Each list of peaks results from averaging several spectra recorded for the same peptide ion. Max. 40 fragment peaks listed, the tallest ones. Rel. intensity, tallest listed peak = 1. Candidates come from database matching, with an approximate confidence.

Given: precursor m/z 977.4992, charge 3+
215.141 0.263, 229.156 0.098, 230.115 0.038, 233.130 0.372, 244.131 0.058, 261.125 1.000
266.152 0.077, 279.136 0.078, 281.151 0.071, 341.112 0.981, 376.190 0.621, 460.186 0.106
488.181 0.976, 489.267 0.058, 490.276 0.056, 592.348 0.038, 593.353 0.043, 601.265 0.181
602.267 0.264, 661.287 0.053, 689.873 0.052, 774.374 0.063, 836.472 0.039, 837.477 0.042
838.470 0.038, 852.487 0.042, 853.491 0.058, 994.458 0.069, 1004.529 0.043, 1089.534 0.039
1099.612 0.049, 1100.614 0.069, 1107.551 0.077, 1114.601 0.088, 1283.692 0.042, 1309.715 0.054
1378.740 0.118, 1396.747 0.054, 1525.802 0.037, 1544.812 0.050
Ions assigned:
281.15 → y2
661.29 → b6
774.37 → b7
994.46 → b9
1107.55 → b10
1089.53 → b10-H2O
Call: GETLEMIYGIPMGILPHPAGAAPVSFVY, probability 60%

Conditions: Organism: Escherichia coli. Dissociation method: HCD.